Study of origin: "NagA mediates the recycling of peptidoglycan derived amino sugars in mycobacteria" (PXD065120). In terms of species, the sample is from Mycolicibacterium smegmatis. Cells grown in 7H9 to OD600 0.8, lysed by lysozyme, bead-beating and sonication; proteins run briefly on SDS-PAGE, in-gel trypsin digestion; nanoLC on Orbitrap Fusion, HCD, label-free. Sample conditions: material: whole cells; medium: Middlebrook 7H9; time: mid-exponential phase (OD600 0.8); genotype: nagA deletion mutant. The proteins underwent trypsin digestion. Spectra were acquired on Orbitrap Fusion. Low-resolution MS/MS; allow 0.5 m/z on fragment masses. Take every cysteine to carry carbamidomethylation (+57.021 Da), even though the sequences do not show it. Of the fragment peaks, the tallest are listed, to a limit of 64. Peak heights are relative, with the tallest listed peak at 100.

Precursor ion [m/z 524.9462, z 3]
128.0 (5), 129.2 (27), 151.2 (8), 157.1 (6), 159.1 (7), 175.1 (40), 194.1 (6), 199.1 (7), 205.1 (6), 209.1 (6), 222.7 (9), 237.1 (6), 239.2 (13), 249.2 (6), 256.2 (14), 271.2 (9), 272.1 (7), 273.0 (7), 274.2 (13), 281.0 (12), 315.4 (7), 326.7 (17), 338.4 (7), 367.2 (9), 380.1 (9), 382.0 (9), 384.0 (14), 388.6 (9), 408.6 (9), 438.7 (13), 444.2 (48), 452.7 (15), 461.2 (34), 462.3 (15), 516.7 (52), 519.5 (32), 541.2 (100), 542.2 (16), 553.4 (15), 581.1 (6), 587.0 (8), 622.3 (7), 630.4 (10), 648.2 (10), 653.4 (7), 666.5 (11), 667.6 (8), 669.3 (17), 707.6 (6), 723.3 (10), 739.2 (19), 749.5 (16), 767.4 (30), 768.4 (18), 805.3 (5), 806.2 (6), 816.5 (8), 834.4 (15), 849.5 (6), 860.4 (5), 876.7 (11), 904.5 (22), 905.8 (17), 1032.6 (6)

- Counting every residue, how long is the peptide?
  The peptide is 14 residues long.

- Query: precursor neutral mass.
  By the relation M = (m/z − 1.00728) × 3, M is 1571.817 Da.

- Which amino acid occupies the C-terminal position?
  The residue is arginine (R).

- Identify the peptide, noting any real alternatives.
  VRPEAITHQPPGDR
Reliability: 99%

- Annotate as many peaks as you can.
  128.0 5 none
129.2 27 none
151.2 8 none
157.1 6 y1-H2O
159.1 7 none
175.1 40 y1
194.1 6 none
199.1 7 none
205.1 6 none
209.1 6 none
222.7 9 y4 2+
237.1 6 none
239.2 13 b2-NH3
249.2 6 none
256.2 14 b2
271.2 9 y5 2+
272.1 7 none
273.0 7 none
274.2 13 none
281.0 12 none
315.4 7 none
326.7 17 none
338.4 7 none
367.2 9 none
380.1 9 none
382.0 9 none
384.0 14 none
388.6 9 none
408.6 9 none
438.7 13 none
444.2 48 y4
452.7 15 b8 2+
461.2 34 none
462.3 15 none
516.7 52 b9 2+
519.5 32 none
541.2 100 y5
542.2 16 y5 13C
553.4 15 b5
581.1 6 none
587.0 8 none
622.3 7 none
630.4 10 none
648.2 10 none
653.4 7 none
666.5 11 b6
667.6 8 none
669.3 17 y6
707.6 6 none
723.3 10 none
739.2 19 none
749.5 16 b7-H2O
767.4 30 b7
768.4 18 b7 13C
805.3 5 none
806.2 6 none
816.5 8 none
834.4 15 none
849.5 6 none
860.4 5 none
876.7 11 none
904.5 22 b8
905.8 17 none
1032.6 6 b9

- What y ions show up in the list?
  y1, y4, y5 and y6.

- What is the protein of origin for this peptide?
  Allophanate hydrolase subunit 1 (MSMEI_0425, I7G1U4), residues 71 to 84.

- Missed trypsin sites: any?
  No, none.

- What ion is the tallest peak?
  The ion at m/z 541.2 is y5, corresponding to the last 5 residues (PPGDR), charge 1+.